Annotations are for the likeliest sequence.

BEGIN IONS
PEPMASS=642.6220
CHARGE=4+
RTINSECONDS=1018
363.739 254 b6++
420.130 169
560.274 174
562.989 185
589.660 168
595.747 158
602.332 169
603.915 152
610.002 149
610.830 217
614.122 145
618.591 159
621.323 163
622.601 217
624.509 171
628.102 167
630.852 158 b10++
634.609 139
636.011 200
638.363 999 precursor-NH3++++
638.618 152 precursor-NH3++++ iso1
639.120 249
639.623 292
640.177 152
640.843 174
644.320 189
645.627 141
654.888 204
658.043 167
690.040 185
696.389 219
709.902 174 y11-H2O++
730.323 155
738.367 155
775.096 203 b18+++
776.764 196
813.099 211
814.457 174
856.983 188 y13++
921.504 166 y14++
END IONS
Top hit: KLKNNKEYLEFRKERSKMLL
Estimated confidence: 60%
Competing matches: -
Measured neutral mass: 2566.459 Da

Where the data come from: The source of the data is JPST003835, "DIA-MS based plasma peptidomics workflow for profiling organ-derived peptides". Species of origin: Mus musculus. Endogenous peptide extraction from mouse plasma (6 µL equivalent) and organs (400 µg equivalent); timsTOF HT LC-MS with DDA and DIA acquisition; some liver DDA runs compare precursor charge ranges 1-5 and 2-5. No protease was used to prepare these peptides. Mass spectrometer used: timsTOF HT.